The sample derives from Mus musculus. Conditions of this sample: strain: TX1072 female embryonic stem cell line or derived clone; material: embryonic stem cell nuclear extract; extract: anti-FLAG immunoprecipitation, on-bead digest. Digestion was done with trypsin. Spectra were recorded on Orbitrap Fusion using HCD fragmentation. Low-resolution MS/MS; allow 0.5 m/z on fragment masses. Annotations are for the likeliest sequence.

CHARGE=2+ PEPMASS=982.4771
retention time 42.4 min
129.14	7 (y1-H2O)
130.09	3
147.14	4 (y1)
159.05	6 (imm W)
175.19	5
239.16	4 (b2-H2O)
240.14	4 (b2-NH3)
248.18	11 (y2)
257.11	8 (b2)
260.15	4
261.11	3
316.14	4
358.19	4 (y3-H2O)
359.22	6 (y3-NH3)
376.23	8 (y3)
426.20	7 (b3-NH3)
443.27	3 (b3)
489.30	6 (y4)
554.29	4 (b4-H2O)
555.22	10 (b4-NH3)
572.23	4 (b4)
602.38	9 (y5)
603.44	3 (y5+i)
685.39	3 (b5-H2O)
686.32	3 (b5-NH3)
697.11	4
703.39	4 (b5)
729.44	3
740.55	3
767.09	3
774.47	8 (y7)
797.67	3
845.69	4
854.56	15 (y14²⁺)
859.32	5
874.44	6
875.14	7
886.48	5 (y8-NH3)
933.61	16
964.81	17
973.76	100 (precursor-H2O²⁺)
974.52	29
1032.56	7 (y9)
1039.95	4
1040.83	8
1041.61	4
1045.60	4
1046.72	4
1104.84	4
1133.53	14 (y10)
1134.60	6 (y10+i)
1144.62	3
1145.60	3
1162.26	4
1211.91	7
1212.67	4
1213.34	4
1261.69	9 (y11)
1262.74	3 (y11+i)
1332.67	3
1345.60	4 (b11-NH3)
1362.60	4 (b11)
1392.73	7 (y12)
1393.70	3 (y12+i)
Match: QQWEMKTEEGDLLQTK [0.99]
PTMs: none
Molecular formula: C84H134N22O30S
Cleavages seen: 12 of 15
Source protein: Structural maintenance of chromosomes protein 2 (Smc2, Q8CG48)
Organism: Mus musculus